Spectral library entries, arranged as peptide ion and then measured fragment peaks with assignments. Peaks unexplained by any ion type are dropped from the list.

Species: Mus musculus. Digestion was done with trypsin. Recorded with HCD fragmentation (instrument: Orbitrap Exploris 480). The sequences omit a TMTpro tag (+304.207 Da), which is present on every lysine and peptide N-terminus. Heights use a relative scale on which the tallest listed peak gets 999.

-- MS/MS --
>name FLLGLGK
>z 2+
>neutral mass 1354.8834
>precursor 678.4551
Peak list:
904.6212(160) "y6"
848.5626(117) "b5"
820.5666(74) "a5"
791.5371(229) "y5"
735.4777(207) "b4"
661.4260(85) "y4-NH3"
650.4615(79) "a3"
621.4296(125) "y3"
565.3704(459) "b2"
537.3768(72) "a2"
508.3452(392) "y2"
452.2860(528) "b1"
451.3231(999) "y1"
424.2906(152) "a1"
305.2161(460) "cleaved tag"
120.0816(584) "imm(F)"
P(correct): 0.95

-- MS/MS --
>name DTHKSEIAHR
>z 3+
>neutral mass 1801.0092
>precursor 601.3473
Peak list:
745.9310(150) "b8²⁺"
712.3776(221) "y6"
710.4141(153) "b7²⁺"
691.8997(406) "y9²⁺"
653.8707(124) "b6²⁺"
521.2929(105) "b2"
496.3018(234) "y4"
420.2437(304) "b1"
383.2173(96) "y3"
366.1913(111) "y3-NH3"
312.1799(105) "y2"
295.1531(106) "y2-NH3"
175.1200(999) "y1"
158.0934(110) "y1-NH3"
P(correct): 0.99

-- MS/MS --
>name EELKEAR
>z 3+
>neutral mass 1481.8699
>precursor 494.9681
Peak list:
804.4844(69) "internal ELKE"
676.3857(170) "b3"
654.8941(59) "b6²⁺"
619.3732(214) "b5²⁺"
563.3040(327) "b2"
554.8506(290) "b4²⁺"
535.3101(71) "a2"
525.3212(142) "y6²⁺"
434.2618(116) "b1"
305.2166(143) "cleaved tag"
246.1578(999) "y2"
229.1310(145) "y2-NH3"
175.1202(611) "y1"
158.0934(117) "y1-NH3"
P(correct): 0.90
Next best: EEIKEAR (0.10)